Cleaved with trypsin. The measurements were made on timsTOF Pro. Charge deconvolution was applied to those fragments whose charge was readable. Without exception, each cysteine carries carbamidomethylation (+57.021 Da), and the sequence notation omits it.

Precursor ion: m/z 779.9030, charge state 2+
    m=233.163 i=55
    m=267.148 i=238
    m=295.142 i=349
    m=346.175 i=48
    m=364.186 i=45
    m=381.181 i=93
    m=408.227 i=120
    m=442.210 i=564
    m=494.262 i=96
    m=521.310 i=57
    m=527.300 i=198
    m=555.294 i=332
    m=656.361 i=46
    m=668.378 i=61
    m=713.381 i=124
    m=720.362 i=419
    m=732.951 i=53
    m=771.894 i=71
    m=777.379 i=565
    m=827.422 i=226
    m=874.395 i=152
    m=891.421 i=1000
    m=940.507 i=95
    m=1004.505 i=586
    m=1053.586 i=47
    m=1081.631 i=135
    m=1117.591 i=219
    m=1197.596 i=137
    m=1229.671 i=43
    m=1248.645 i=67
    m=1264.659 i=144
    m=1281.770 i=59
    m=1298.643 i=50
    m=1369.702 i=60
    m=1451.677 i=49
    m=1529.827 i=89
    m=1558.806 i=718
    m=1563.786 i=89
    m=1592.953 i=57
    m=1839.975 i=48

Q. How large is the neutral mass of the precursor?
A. 1557.791 Da, found by subtracting 1.00728 from the m/z and multiplying the difference by 2.

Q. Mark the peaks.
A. y3 381.181, y4 494.262, y6 720.362, y7 777.379, y8 891.421, y9 1004.505, y10 1117.591, y11 1264.659, b2 295.142, b3 442.210, b4 555.294, b5 668.378, y6-CH4SO 656.361, y7-CH4SO 713.381, y8-CH4SO 827.422, y8-NH3 874.395, y9-CH4SO 940.507, y10-CH4SO 1053.586, a2 267.148, a4 527.300, internal FFL 408.227, internal FFLI 521.310

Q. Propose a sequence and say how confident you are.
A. FFFLINGPEIM(+15.99)SK (0.99)